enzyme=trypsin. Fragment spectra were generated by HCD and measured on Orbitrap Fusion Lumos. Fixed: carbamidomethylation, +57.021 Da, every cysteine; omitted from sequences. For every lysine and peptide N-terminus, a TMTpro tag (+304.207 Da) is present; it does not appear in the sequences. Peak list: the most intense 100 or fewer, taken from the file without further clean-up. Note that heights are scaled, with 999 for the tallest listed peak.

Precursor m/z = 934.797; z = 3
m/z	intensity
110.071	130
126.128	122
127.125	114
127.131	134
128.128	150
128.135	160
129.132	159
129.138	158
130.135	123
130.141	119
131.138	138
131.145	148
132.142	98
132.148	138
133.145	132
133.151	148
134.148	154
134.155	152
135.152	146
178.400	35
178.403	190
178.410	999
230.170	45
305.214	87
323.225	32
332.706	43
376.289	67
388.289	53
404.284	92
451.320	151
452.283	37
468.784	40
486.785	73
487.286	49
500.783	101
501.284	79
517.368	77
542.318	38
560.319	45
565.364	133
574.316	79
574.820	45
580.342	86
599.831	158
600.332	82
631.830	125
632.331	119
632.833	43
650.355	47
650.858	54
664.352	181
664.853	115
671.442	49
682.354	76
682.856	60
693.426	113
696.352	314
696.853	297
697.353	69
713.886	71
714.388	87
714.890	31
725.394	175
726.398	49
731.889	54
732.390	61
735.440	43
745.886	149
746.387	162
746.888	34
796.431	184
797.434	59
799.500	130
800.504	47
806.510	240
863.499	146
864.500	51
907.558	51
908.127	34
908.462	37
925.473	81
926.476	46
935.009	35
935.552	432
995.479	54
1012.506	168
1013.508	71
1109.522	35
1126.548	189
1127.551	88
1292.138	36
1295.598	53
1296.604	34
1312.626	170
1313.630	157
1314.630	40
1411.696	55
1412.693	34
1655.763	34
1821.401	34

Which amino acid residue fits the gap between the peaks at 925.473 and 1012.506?
The peaks are 87.033 apart, matching serine (S) with residue mass 87.032.

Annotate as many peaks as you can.
y1 +K 451.32, y2 +N 565.36, y3 +C 725.39, y4 +A 796.43, y5 +E 925.47, y6 +S 1012.51, y7 +N 1126.55, y8 +W 1312.63, y9 +V 1411.70, y11 +DE 1655.76, b1 +V 404.28, b2 +L 517.37, b4 +M(ox)A 735.44, b5 +Q 863.50, b6²⁺ +H 500.78, b7²⁺ +F 574.32, b8²⁺ +D 631.83, b9²⁺ +E 696.35, b10²⁺ +V 745.89, y6-NH3 995.48, y7-NH3 1109.52, y8-NH3 1295.60, b4-CH4SO 671.44, b5-CH4SO 799.50, a1 376.29, imm. H 110.07, cleaved tag 305.21, reporter ion 126.13, reporter ion 127.13, reporter ion 127.13, reporter ion 128.13, reporter ion 128.14, reporter ion 129.13, reporter ion 129.14, reporter ion 130.14, reporter ion 130.14, reporter ion 131.14, reporter ion 131.15, reporter ion 132.14, reporter ion 132.15, reporter ion 133.15, reporter ion 133.15, reporter ion 134.15, reporter ion 134.16, reporter ion 135.15, b6²⁺ 13C 501.28, b7²⁺ 13C 574.82, b8²⁺ 13C 632.33, b8²⁺ 13C2 632.83, b9²⁺ 13C 696.85, b9²⁺ 13C2 697.35, y3 13C 726.40, b10²⁺ 13C 746.39, b10²⁺ 13C2 746.89, y4 13C 797.43, b5-CH4SO 13C 800.50, b5 13C 864.50, y5 13C 926.48, y6 13C 1013.51, y7 13C 1127.55, y8-NH3 13C 1296.60, y8 13C 1313.63, y8 13C2 1314.63, y9 13C 1412.69

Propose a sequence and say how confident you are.
VLM(ox)AQHFDEVWNSEACNK (almost certain)

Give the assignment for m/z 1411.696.
The signal at m/z 1411.696 corresponds to y9, namely the last 9 residues (VWNSEACNK), charge 1+.